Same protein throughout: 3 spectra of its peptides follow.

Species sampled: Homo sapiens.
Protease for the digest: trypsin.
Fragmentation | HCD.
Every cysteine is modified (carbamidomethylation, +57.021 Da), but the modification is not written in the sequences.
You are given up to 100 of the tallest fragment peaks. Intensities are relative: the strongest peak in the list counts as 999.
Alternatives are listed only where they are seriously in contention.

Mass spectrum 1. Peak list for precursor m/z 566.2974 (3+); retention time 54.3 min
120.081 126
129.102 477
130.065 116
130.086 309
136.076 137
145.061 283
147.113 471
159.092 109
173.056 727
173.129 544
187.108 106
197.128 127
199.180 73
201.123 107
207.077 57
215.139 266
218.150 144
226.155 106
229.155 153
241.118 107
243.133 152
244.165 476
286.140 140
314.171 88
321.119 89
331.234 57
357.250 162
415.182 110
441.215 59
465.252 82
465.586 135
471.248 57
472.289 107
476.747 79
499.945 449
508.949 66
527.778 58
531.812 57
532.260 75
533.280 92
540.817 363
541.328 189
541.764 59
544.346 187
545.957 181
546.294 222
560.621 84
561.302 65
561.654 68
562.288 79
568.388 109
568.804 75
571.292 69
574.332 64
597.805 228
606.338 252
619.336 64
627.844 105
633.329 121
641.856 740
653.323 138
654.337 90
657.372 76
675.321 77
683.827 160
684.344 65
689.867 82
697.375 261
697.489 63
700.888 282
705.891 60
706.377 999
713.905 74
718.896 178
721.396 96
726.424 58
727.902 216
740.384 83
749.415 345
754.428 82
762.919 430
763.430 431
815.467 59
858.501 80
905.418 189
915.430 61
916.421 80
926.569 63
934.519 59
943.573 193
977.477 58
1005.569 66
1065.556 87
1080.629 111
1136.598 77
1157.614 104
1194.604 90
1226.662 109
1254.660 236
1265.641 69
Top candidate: (carb)-EIEAMHSLRAANLAK (prob. 99%)
Assigned peaks: {"y13++": 706.377, "y12++": 641.856, "b1": 173.056, "y1-H2O": 129.102, "y1": 147.113, "y14++": 762.919, "y10++": 540.817, "y1-NH3": 130.086, "a1": 145.061, "y13-H2O++": 697.375, "y11++": 606.338, "y9": 943.573, "b12++": 683.827, "y2": 218.150, "b2": 286.140, "y10": 1080.629, "b3": 415.182, "y2-NH3": 201.123, "y9++": 472.289, "internal IEA": 314.171, "prec-NH3+++": 560.621, "b12-NH3++": 675.321, "y14+++": 508.949, "y7-NH3": 726.424, "y10-H2O++": 531.812, "y3": 331.234}

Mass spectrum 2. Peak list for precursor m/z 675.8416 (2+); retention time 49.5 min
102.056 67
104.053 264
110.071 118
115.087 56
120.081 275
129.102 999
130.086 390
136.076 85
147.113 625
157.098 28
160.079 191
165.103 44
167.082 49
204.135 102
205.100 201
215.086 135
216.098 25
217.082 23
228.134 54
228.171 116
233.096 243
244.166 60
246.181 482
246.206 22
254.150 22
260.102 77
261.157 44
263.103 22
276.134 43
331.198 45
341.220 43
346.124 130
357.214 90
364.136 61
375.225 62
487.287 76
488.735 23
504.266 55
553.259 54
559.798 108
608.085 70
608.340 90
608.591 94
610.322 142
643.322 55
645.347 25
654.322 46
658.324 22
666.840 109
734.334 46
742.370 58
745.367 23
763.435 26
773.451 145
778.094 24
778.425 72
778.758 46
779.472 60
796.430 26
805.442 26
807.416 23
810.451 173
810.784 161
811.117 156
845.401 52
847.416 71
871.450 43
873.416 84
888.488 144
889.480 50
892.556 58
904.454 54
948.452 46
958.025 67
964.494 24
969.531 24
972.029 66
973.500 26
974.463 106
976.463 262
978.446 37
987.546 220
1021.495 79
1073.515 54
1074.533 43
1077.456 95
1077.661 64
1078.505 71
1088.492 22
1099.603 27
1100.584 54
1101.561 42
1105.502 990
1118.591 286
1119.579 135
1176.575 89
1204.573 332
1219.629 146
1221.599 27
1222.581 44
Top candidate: MTMVDRIEEVK (prob. 99%)
Assigned peaks: {"y1-H2O": 129.102, "b9": 1105.502, "y1": 147.113, "y2": 246.181, "y1-NH3": 130.086, "b10": 1204.573, "y9": 1118.591, "immonium M": 104.053, "b8": 976.463, "b2": 233.096, "y8": 987.546, "a2": 205.100, "y10": 1219.629, "y6": 773.451, "y7": 888.488, "y10++": 610.322, "b2-H2O": 215.086, "b3-H2O": 346.124, "y2-H2O": 228.171, "prec-H2O++": 666.840, "y9++": 559.798, "y3-H2O": 357.214, "a10": 1176.575, "b7": 847.416, "immonium E": 102.056, "y3": 375.225, "b3": 364.136, "y4": 504.266, "b9++": 553.259, "y9-H2O": 1100.584, "b6": 734.334, "y7-NH3": 871.450, "y9-NH3": 1101.561, "y8-H2O": 969.531, "b8++": 488.735}

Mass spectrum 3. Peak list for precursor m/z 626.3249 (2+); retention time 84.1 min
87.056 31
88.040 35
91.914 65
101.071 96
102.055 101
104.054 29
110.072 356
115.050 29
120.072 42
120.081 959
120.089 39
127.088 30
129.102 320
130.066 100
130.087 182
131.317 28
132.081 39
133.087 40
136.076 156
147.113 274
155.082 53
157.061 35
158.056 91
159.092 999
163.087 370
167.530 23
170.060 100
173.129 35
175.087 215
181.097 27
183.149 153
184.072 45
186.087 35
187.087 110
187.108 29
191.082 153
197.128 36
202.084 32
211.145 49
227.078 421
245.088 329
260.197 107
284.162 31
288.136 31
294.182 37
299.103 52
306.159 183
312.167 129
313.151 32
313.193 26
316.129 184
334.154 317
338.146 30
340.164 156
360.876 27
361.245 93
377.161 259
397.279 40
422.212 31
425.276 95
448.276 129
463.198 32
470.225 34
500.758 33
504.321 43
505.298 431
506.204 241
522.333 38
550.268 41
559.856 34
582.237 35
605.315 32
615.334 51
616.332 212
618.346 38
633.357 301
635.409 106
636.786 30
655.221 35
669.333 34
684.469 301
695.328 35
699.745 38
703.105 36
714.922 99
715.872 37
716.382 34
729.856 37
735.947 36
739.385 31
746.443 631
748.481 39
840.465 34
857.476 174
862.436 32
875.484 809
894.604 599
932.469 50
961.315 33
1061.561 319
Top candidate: (carb)-FWELQGSTLK (prob. 99%)
Assigned peaks: {"immonium W": 159.092, "immonium F": 120.081, "y8": 875.484, "y7": 746.443, "y5": 505.298, "a1": 163.087, "y1-H2O": 129.102, "y9": 1061.561, "y6": 633.357, "y1": 147.113, "b2": 377.161, "b3": 506.204, "y6-NH3": 616.332, "internal WE": 316.129, "y1-NH3": 130.087, "y8-H2O": 857.476, "b1": 191.082, "y4": 448.276, "y2": 260.197, "immonium E": 102.055, "immonium Q": 101.071, "y3": 361.245, "internal QG": 186.087, "internal WE-CO": 288.136}

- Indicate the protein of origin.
  Lysine-specific demethylase 5A (KDM5A, P29375).